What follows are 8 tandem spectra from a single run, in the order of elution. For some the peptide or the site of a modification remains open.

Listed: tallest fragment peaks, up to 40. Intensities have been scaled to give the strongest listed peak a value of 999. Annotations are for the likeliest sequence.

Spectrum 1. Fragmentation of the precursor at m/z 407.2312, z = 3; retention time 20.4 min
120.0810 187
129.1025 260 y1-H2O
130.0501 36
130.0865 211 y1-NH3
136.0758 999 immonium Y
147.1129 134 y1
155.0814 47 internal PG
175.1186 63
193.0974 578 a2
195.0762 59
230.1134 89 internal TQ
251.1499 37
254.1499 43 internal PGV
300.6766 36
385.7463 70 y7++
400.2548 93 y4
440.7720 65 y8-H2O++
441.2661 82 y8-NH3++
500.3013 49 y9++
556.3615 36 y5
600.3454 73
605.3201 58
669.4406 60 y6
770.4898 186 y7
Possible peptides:
* GYTQTLRPGVK: 99%
Mods: none | Calculated monoisotopic mass: 1218.6721 Da | Precursor mass error: -0.2 ppm | Neutral mass: 1218.672 Da

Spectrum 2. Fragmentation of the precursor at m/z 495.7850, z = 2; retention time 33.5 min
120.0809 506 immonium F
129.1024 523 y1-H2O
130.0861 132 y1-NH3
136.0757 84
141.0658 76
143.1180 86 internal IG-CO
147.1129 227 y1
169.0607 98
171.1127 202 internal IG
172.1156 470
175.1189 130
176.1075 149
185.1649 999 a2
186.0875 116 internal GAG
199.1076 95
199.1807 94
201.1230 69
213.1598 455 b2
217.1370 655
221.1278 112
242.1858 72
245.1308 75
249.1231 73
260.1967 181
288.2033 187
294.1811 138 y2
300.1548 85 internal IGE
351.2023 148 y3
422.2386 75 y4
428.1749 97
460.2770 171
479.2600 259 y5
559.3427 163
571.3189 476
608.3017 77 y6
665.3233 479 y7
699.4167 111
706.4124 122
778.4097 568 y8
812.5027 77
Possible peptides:
* VLIGEGAGFK: 99%
Mods: none | Calculated monoisotopic mass: 989.5546 Da | Precursor mass error: +0.9 ppm | From protein: Medium-chain specific acyl-CoA dehydrogenase, mitochondrial (Acadm, P45952) | Neutral mass: 989.555 Da

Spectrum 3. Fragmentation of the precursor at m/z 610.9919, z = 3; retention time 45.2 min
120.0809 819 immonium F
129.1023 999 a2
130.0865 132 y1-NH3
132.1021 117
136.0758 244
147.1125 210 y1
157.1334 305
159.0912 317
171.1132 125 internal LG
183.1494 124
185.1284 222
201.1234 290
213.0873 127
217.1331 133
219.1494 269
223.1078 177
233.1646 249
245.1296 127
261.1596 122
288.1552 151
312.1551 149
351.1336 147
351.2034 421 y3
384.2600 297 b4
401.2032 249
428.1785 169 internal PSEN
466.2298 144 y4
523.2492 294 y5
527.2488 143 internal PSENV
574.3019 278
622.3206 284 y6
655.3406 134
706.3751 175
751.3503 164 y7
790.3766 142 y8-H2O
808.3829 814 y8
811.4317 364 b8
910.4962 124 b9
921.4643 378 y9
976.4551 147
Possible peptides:
* GVKVPSENVLGEVGDGFK: 99%
Mods: none | Calculated monoisotopic mass: 1829.9523 Da | Precursor mass error: +0.8 ppm | From protein: Very long-chain specific acyl-CoA dehydrogenase, mitochondrial (Acadvl, P50544) | Neutral mass: 1829.954 Da

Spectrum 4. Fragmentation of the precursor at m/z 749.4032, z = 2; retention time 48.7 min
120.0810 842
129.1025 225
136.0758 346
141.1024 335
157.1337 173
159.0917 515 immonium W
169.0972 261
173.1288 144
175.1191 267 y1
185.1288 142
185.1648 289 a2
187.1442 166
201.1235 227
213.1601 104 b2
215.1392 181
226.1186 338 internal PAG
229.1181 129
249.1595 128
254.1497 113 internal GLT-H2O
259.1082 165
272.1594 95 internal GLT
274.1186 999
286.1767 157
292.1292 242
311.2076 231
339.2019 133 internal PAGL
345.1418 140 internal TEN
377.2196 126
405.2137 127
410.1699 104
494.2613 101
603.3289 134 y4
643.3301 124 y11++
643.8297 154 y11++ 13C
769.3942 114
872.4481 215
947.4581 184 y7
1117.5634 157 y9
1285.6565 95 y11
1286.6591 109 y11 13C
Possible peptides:
* IVPAGLTENELWR: 65%
Neutral mass: 1496.792 Da

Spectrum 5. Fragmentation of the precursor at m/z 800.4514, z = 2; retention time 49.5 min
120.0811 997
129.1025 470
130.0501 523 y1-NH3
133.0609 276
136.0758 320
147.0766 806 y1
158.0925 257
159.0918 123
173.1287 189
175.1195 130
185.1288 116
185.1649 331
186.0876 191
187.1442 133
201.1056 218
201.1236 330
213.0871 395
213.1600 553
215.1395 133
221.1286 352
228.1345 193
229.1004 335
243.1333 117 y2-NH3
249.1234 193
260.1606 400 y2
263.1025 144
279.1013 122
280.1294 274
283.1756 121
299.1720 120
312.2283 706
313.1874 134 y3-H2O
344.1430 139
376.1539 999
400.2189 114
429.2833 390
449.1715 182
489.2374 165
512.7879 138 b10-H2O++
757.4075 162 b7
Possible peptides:
* LGKEETVLATVQALQ: 60%
Neutral mass: 1598.888 Da

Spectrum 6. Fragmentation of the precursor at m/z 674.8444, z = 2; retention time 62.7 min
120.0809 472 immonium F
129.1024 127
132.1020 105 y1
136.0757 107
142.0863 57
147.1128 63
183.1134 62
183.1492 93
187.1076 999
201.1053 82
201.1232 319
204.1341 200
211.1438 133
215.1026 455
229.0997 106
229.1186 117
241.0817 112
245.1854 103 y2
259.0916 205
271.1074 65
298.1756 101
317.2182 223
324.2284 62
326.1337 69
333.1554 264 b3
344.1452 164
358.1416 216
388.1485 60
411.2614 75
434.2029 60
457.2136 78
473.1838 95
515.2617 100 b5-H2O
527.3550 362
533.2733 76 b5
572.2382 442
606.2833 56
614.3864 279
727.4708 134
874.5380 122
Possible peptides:
* FGQVTPMEVDIL: 80%
Neutral mass: 1347.674 Da

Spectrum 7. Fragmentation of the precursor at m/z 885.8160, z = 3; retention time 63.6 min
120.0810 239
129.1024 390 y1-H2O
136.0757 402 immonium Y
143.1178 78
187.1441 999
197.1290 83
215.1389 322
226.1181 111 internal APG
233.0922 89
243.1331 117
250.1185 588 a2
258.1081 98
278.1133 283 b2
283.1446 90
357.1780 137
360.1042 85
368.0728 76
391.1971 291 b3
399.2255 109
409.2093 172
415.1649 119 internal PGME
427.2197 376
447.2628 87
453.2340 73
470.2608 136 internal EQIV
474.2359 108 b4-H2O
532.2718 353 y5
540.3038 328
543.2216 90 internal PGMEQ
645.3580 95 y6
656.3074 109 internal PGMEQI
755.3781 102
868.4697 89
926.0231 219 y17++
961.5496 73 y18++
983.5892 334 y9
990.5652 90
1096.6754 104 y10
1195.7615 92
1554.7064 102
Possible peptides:
* NYLTLEAPGMEQIVLPIKLPSSNK: 90%
Mods: none | Calculated monoisotopic mass: 2654.4353 Da | Precursor mass error: -3.4 ppm | From protein: Mitochondrial amidoxime reducing component 2 (Mtarc2, Q922Q1) | Neutral mass: 2654.426 Da

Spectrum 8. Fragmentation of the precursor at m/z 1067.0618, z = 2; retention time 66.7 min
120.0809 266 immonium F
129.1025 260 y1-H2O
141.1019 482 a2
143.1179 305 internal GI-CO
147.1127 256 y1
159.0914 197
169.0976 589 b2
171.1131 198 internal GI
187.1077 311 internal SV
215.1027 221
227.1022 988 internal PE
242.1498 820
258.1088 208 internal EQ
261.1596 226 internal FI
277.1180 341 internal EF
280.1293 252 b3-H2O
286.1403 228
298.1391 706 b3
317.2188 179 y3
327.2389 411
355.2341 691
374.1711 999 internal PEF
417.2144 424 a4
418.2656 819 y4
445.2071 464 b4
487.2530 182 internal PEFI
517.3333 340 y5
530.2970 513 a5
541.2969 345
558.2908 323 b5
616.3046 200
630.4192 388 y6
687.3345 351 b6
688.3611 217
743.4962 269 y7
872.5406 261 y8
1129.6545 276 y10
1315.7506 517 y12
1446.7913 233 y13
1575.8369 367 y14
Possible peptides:
* APEFIEMSVEQEILVTGIK: 99%
Mods: none | Calculated monoisotopic mass: 2132.1075 Da | Precursor mass error: +0.7 ppm | From protein: ATP synthase F(1) complex catalytic subunit beta, mitochondrial (Atp5f1b, P56480) | Neutral mass: 2132.109 Da

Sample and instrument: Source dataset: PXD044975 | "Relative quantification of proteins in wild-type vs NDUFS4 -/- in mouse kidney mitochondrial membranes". Material from Mus musculus was analysed. The study examines how loss of complex I subunit NDUFS4, in a mouse model of Leigh syndrome, affects complex I structure, assembly and function. This dataset gives label-free relative quantification of proteins in kidney mitochondrial membranes from wild-type and ndufs4 knockout littermates, with repeated injections of one sample per genotype. Kidney mitochondrial membranes (20 µg) digested with trypsin in 0.5% deoxycholate for 48 h; deoxycholate removed by ethyl acetate extraction; nano C18 reverse-phase LC, 84 min gradient; Q Exactive Plus, HCD top-10 DDA, label-free. Sample conditions: material: kidney mitochondrial membranes; genotype: Ndufs4 knockout (-/-); health: Leigh syndrome model; time: age 4-5 weeks. Protein cleavage by trypsin. Method used for fragmentation: HCD.